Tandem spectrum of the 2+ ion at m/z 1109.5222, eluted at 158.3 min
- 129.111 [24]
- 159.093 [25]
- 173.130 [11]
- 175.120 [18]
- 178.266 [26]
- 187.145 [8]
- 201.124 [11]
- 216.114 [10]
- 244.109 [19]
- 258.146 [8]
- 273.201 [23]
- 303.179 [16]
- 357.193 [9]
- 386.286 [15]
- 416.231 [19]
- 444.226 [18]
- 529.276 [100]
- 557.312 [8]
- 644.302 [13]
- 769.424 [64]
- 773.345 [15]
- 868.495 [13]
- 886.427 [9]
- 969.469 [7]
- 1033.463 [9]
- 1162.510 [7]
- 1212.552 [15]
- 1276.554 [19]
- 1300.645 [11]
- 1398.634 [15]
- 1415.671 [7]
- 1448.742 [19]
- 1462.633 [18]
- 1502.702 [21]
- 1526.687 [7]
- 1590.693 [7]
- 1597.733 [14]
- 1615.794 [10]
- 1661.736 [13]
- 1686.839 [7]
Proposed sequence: TVGWIAQWNEM[Oxidation]IEDPEQR
Confidence: almost certain
Matched intensity: 64% | Bonds covered: 15 of 17 | Taxon: Rhizobium etli
Fragment assignments:
- 159.093: W immonium
- 173.130: a2
- 175.120: y1
- 201.124: b2
- 216.114: internal GW-CO
- 244.109: internal GW
- 258.146: b3
- 303.179: y2
- 357.193: internal GWI
- 416.231: a4
- 444.226: b4
- 529.276: y4
- 557.312: b5
- 644.302: y5
- 773.345: y6
- 886.427: y7
- 969.469: y8-CH4SO
- 1033.463: y8
- 1162.510: y9
- 1212.552: y10-CH4SO
- 1276.554: y10
- 1398.634: y11-CH4SO
- 1462.633: y11
- 1526.687: y12-CH4SO
- 1590.693: y12
- 1597.733: y13-CH4SO
- 1661.736: y13

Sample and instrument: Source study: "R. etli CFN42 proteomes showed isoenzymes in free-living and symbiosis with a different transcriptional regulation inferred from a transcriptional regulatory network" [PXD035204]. The sample originates from Rhizobium etli CFN 42. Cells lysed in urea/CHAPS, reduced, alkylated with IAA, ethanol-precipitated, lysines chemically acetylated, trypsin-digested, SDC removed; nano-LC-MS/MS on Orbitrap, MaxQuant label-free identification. Cleavage enzyme: trypsin. Tandem mass spectra were obtained on LTQ by means of HCD fragmentation.